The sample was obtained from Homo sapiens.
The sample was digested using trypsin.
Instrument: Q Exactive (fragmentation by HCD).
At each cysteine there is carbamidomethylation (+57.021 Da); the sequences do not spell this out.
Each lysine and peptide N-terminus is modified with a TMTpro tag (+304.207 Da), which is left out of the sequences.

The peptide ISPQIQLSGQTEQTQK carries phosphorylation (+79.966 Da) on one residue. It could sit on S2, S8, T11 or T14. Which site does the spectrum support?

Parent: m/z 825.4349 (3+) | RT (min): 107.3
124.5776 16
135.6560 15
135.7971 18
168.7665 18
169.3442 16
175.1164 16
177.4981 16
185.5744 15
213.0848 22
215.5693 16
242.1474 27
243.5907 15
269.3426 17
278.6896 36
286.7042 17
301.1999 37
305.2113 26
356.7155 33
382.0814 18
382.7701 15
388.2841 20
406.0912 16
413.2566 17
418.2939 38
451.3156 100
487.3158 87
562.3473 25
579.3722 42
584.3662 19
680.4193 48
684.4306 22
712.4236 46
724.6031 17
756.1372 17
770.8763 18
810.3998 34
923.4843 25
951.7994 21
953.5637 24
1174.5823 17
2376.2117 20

S2, not S8, is consistent with b4 at 810.3998 and b5 at 923.4843. ion(s): b4 at 810.3998 and b5 at 923.4843 | fits: S2 | does not fit: T11. S2 fits y3 at 680.4193, b4 at 810.3998 and b5 at 923.4843; the alternative, T14, fails to. IS[Phospho]PQIQLSGQTEQTQK, modified at S2.

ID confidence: 0.99
Assignments:
242.1474	int(QI)
305.2113	whole tag
418.2939	b1
451.3156	y1
487.3158	b2-H3PO4
562.3473	y2-NH3
579.3722	y2
584.3662	b3-H3PO4
680.4193	y3
712.4236	b4-H3PO4
810.3998	b4
923.4843	b5
953.5637	b6-H3PO4